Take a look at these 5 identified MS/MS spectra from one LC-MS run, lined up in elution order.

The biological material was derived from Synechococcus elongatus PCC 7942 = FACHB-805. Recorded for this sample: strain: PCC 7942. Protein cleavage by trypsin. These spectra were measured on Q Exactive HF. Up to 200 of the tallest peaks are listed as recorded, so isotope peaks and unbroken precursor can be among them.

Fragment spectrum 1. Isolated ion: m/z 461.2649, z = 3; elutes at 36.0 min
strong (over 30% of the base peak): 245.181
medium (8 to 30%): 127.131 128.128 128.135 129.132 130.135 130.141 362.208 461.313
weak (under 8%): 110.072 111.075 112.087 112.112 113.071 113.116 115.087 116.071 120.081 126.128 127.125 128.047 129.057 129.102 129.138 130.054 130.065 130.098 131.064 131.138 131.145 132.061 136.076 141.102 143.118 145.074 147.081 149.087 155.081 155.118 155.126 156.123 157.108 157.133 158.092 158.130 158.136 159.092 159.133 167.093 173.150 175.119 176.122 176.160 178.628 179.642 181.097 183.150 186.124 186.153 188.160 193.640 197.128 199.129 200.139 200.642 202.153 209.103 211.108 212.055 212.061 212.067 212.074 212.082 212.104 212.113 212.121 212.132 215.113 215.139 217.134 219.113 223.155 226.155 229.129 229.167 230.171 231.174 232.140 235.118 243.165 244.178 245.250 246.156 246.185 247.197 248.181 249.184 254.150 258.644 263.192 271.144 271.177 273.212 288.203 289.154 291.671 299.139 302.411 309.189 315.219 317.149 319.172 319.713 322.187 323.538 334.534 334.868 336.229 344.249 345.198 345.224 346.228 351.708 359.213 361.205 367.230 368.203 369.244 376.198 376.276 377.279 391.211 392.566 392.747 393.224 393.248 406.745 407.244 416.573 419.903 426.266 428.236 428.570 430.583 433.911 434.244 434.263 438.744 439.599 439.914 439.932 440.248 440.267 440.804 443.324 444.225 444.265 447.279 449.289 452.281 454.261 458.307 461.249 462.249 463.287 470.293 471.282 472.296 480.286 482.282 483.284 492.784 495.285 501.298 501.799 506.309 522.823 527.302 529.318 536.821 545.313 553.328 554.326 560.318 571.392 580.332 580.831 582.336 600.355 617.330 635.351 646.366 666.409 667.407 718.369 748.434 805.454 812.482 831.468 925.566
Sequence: (tmt)-RTM(ox)LEIFAR
Match confidence: 0.90
Peak identities: 175.12 is y1, 246.16 is y2, 393.22 is y3, 506.31 is y4, 635.35 is y5, 748.43 is y6, 193.64 is b1^2, 438.74 is b5^2, 495.29 is b6^2, 157.11 is y1-H2O, 158.09 is y1-NH3, 229.13 is y2-NH3, 376.20 is y3-NH3, 831.47 is y7-CH4SO, 470.29 is b2-NH3, 617.33 is b3-NH3, 812.48 is b5-CH4SO, 925.57 is b6-CH4SO, 560.32 is b7-NH3^2, 439.93 is prec-CH4SO^3, 112.09 is Imm-R-NH3, 120.08 is Imm-F, 230.17 is cleaved tag, 126.13 is reporter ion, 127.13 is reporter ion, 127.13 is reporter ion, 128.13 is reporter ion, 128.14 is reporter ion, 129.13 is reporter ion, 129.14 is reporter ion, 130.14 is reporter ion, 130.14 is reporter ion, 131.14 is reporter ion, 131.15 is reporter ion, 176.12 is y1+i, 231.17 is cleaved tag+i, 440.27 is prec-CH4SO^3+i

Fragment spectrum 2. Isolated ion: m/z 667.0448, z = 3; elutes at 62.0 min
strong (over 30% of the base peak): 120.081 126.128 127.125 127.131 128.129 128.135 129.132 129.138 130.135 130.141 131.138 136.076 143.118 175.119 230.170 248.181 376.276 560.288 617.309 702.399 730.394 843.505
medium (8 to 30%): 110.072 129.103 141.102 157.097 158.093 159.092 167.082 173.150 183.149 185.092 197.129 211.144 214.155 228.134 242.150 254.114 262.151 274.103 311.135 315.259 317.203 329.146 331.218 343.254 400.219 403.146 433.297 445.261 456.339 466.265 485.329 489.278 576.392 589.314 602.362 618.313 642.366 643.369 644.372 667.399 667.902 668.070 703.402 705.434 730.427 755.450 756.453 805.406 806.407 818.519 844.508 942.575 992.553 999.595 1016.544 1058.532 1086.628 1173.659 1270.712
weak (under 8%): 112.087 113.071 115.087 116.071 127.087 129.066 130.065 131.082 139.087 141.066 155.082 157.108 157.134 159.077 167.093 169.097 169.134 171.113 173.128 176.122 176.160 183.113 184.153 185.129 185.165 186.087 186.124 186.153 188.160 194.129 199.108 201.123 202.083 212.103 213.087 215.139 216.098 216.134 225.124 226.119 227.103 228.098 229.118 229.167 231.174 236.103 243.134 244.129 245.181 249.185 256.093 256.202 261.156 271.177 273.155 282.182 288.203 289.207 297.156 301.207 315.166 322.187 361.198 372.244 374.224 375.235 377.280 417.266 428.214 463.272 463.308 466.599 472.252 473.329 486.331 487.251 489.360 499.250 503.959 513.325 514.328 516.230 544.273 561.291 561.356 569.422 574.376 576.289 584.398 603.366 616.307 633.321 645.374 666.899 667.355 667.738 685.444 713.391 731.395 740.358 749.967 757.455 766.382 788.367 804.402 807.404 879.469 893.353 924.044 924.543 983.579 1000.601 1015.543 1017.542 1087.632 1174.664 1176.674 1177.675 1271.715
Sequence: (tmt)-SGANGIPSSGVIQINSIR
Match confidence: 0.99
Peak identities: 175.12 is y1, 288.20 is y2, 375.24 is y3, 489.28 is y4, 602.36 is y5, 730.43 is y6, 843.51 is y7, 942.58 is y8, 999.60 is y9, 1086.63 is y10, 1173.66 is y11, 1270.71 is y12, 317.20 is b1, 374.22 is b2, 445.26 is b3, 157.11 is y1-H2O, 158.09 is y1-NH3, 271.18 is y2-NH3, 472.25 is y4-NH3, 713.39 is y6-NH3, 463.27 is y8-NH3^2, 417.27 is a3, 226.12 is internal SGV-H2O, 244.13 is internal SGV, 297.16 is internal INS-H2O, 315.17 is internal INS, 329.15 is internal PSSG, 428.21 is internal PSSGV, 112.09 is Imm-R-NH3, 230.17 is cleaved tag, 126.13 is reporter ion, 127.13 is reporter ion, 127.13 is reporter ion, 128.13 is reporter ion, 128.14 is reporter ion, 129.13 is reporter ion, 129.14 is reporter ion, 130.14 is reporter ion, 130.14 is reporter ion, 131.14 is reporter ion, 176.12 is y1+i, 231.17 is cleaved tag+i, 603.37 is y5+i, 844.51 is y7+i, 1000.60 is y9+i, 1087.63 is y10+i, 1174.66 is y11+i, 1271.72 is y12+i

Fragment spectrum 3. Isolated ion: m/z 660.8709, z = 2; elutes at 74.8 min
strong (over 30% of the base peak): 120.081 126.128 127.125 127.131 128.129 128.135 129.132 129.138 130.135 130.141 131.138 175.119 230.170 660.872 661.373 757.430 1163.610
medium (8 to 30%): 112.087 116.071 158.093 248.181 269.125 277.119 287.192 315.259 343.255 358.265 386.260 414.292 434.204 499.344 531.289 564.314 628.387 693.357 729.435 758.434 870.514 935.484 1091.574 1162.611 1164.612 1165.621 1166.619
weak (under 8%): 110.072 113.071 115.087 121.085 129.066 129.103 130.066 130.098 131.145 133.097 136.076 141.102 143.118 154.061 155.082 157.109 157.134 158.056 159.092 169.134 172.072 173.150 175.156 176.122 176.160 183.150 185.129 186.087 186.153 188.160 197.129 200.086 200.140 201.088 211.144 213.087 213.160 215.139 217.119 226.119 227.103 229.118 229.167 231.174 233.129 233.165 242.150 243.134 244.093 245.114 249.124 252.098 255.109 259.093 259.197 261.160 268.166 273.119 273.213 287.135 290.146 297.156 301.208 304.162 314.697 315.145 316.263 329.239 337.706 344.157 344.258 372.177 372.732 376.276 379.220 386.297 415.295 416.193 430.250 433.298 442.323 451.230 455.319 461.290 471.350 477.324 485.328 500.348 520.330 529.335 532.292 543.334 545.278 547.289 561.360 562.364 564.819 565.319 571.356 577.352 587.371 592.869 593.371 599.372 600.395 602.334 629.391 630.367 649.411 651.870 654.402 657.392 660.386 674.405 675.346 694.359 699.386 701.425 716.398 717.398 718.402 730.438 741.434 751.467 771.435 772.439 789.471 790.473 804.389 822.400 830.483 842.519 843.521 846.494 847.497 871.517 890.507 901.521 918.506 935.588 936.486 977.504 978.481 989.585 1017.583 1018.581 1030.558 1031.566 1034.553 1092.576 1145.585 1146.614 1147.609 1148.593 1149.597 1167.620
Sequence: (tmt)-GVLEEIFER
Match confidence: 0.99
Peak identities: 175.12 is y1, 304.16 is y2, 451.23 is y3, 564.31 is y4, 693.36 is y5, 822.40 is y6, 935.48 is y7, 1034.55 is y8, 287.19 is b1, 386.26 is b2, 499.34 is b3, 628.39 is b4, 757.43 is b5, 870.51 is b6, 1017.58 is b7, 157.11 is y1-H2O, 158.09 is y1-NH3, 287.14 is y2-NH3, 434.20 is y3-NH3, 547.29 is y4-NH3, 675.35 is y5-H2O, 804.39 is y6-H2O, 259.20 is a1, 358.27 is a2, 471.35 is a3, 600.40 is a4, 729.44 is a5, 842.52 is a6, 989.59 is a7, 651.87 is prec-H2O^2, 660.87 is prec^2, 213.16 is internal VL, 215.14 is internal LE-CO, 233.17 is internal IF-CO, 243.13 is internal LE, 249.12 is internal FE-CO, 259.09 is internal EE, 261.16 is internal IF, 277.12 is internal FE, 372.18 is internal LEE, 112.09 is Imm-R-NH3, 120.08 is Imm-F, 230.17 is cleaved tag, 126.13 is reporter ion, 127.13 is reporter ion, 127.13 is reporter ion, 128.13 is reporter ion, 128.14 is reporter ion, 129.13 is reporter ion, 129.14 is reporter ion, 130.14 is reporter ion, 130.14 is reporter ion, 131.14 is reporter ion, 131.15 is reporter ion, 121.09 is Imm-F+i, 176.12 is y1+i, 231.17 is cleaved tag+i, 500.35 is b3+i, 565.32 is y4+i, 629.39 is b4+i, 661.37 is prec^2+i, 694.36 is y5+i, 730.44 is a5+i, 758.43 is b5+i, 843.52 is a6+i, 871.52 is b6+i, 936.49 is y7+i, 1018.58 is b7+i

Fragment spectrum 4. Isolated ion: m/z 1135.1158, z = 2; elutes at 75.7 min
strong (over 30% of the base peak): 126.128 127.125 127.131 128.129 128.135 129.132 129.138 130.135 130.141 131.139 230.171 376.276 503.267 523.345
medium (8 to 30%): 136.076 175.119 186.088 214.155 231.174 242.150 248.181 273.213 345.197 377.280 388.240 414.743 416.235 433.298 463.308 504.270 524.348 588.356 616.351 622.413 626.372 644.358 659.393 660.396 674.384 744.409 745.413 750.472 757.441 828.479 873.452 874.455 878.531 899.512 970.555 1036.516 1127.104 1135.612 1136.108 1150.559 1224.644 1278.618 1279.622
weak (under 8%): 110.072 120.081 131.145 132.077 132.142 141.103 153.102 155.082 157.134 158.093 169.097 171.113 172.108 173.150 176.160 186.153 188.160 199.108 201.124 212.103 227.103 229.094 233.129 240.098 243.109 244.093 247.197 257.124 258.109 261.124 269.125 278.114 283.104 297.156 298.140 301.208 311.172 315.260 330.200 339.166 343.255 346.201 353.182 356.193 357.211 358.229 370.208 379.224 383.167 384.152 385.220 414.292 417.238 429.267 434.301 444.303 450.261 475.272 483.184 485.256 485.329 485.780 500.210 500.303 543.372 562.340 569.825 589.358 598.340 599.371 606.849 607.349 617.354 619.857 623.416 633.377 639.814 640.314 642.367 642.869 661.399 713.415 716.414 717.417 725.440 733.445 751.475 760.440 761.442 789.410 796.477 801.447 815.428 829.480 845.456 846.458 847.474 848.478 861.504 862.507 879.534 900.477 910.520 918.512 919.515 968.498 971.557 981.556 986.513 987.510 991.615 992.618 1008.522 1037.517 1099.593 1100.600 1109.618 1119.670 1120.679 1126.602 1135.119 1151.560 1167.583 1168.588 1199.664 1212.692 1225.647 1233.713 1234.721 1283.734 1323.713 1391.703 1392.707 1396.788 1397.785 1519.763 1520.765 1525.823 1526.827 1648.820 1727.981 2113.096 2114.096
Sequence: (tmt)-DASLQEYNQLQQVFK(tmt)
Match confidence: 0.99
Peak identities: 376.28 is y1, 523.35 is y2, 622.41 is y3, 750.47 is y4, 878.53 is y5, 991.62 is y6, 1119.67 is y7, 1233.71 is y8, 1396.79 is y9, 1525.82 is y10, 345.20 is b1, 416.24 is b2, 503.27 is b3, 616.35 is b4, 744.41 is b5, 873.45 is b6, 1036.52 is b7, 1150.56 is b8, 1278.62 is b9, 1391.70 is b10, 1519.76 is b11, 733.45 is y4-NH3, 861.50 is y5-NH3, 485.26 is b3-H2O, 598.34 is b4-H2O, 388.24 is a2, 475.27 is a3, 588.36 is a4, 716.41 is a5, 845.46 is a6, 1008.52 is a7, 1126.60 is prec-NH3^2, 1135.12 is prec^2, 356.19 is internal NQL, 370.21 is internal QLQ, 120.08 is Imm-F, 136.08 is Imm-Y, 230.17 is cleaved tag, 126.13 is reporter ion, 127.13 is reporter ion, 127.13 is reporter ion, 128.13 is reporter ion, 128.14 is reporter ion, 129.13 is reporter ion, 129.14 is reporter ion, 130.14 is reporter ion, 130.14 is reporter ion, 131.14 is reporter ion, 131.15 is reporter ion, 132.14 is reporter ion+i, 231.17 is cleaved tag+i, 346.20 is b1+i, 377.28 is y1+i, 417.24 is b2+i, 504.27 is b3+i, 524.35 is y2+i, 589.36 is a4+i, 617.35 is b4+i, 623.42 is y3+i, 717.42 is a5+i, 745.41 is b5+i, 751.48 is y4+i, 846.46 is a6+i, 862.51 is y5-NH3+i, 874.46 is b6+i, 879.53 is y5+i, 992.62 is y6+i, 1037.52 is b7+i, 1120.68 is y7+i, 1127.10 is prec-NH3^2+i, 1151.56 is b8+i, 1234.72 is y8+i, 1279.62 is b9+i, 1392.71 is b10+i, 1397.79 is y9+i, 1520.77 is b11+i, 1526.83 is y10+i

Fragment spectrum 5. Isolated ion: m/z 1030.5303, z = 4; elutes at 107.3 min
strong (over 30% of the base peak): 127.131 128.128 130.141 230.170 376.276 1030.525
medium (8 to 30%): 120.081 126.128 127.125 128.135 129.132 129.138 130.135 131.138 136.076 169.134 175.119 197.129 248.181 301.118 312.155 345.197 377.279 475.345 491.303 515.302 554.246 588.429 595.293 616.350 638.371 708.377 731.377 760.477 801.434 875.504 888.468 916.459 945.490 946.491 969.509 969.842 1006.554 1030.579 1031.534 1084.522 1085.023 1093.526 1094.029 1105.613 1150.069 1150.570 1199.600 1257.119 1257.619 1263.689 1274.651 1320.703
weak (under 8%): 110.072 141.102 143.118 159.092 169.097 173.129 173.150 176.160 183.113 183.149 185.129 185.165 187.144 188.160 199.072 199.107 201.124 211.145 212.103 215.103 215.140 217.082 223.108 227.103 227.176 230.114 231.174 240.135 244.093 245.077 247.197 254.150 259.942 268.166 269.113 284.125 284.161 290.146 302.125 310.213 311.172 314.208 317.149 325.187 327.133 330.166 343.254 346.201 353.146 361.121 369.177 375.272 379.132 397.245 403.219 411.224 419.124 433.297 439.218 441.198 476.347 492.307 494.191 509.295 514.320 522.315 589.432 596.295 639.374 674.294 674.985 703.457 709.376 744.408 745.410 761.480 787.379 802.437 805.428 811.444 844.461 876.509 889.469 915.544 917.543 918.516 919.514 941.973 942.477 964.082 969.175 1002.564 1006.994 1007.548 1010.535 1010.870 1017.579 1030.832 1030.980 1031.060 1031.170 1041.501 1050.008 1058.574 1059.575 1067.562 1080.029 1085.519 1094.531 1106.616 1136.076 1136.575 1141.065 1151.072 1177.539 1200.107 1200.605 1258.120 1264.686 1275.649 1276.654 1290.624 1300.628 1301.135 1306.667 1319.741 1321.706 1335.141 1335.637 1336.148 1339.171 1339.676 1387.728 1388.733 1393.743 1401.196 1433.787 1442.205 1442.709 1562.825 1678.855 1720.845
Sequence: (tmt)-YSDLPLVSSDFRGTDESSIVDSSLTLVMDGDLVK(tmt)
Match confidence: 0.99
Peak identities: 376.28 is y1, 475.35 is y2, 588.43 is y3, 703.46 is y4, 760.48 is y5, 875.50 is y6, 1006.55 is y7, 1105.61 is y8, 1319.74 is y10, 595.29 is b3, 708.38 is b4, 805.43 is b5, 918.52 is b6, 1017.58 is b7, 1306.67 is b10, 941.97 is b15^2, 1050.01 is b17^2, 1093.53 is b18^2, 1150.07 is b19^2, 1199.60 is b20^2, 1257.12 is b21^2, 1300.63 is b22^2, 1041.50 is b17-NH3^2, 1084.52 is b18-H2O^2, 1141.07 is b19-H2O^2, 1335.14 is b23-H2O^2, 1442.21 is b25-H2O^2, 310.21 is internal PLV, 314.21 is internal TLV, 397.25 is internal PLVS, 419.12 is internal MDGD, 120.08 is Imm-F, 136.08 is Imm-Y, 230.17 is cleaved tag, 126.13 is reporter ion, 127.13 is reporter ion, 127.13 is reporter ion, 128.13 is reporter ion, 128.14 is reporter ion, 129.13 is reporter ion, 129.14 is reporter ion, 130.14 is reporter ion, 130.14 is reporter ion, 131.14 is reporter ion, 231.17 is cleaved tag+i, 377.28 is y1+i, 476.35 is y2+i, 589.43 is y3+i, 596.30 is b3+i, 709.38 is b4+i, 761.48 is y5+i, 876.51 is y6+i, 919.51 is b6+i, 942.48 is b15^2+i, 1007.55 is y7+i, 1085.02 is b18-H2O^2+i, 1085.52 is b18-H2O^2+2i, 1094.03 is b18^2+i, 1094.53 is b18^2+2i, 1106.62 is y8+i, 1150.57 is b19^2+i, 1151.07 is b19^2+2i, 1200.11 is b20^2+i, 1200.61 is b20^2+2i, 1257.62 is b21^2+i, 1258.12 is b21^2+2i, 1301.14 is b22^2+i, 1335.64 is b23-H2O^2+i, 1336.15 is b23-H2O^2+2i, 1442.71 is b25-H2O^2+i